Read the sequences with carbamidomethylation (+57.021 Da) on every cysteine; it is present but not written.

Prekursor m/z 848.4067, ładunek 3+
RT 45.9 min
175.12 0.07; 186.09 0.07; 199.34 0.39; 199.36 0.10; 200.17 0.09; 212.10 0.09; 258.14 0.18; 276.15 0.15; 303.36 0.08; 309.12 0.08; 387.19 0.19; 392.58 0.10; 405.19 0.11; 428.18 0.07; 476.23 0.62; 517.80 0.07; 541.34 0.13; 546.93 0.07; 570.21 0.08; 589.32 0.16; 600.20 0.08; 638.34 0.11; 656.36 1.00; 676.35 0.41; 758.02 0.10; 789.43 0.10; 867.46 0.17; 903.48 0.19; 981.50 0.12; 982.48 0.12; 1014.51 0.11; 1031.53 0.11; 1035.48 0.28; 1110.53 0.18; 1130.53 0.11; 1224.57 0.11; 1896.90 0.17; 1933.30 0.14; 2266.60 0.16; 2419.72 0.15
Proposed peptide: KGLELDPNNENCQQNLSIAEEK, probability 99%
Molecular formula: C104H171N31O41S | Precursor error: +0.5 ppm | Matched intensity: 62% | Bonds covered: 14 of 21 | From protein: Putative heat shock protein 70 (Hsp70)-interacting protein (A0A3Q0KH17) | Residues: 176-197 | Protein's organism: Schistosoma mansoni | Precursor neutral mass: 2542.198 Da | Order taken from the database: K1-L5, P7-N8, C12-Q13, E21-K22
Peak annotations:
mz,ion
276.15,y2
405.19,y3
476.23,y4
589.32,y5
676.35,y6
789.43,y7
903.48,y8
1031.53,y9
541.34,b5
656.36,b6
867.46,b8
981.50,b9
1110.53,b10
1224.57,b11
258.14,y2-H2O
387.19,y3-H2O
1014.51,y9-NH3
638.34,b6-H2O
212.10,internal PN

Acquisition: Taxon: Schistosoma mansoni. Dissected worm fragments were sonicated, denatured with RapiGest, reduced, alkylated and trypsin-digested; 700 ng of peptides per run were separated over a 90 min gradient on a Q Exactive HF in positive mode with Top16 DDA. The protein sample was treated with trypsin for digestion. The spectra were recorded on Q Exactive HF.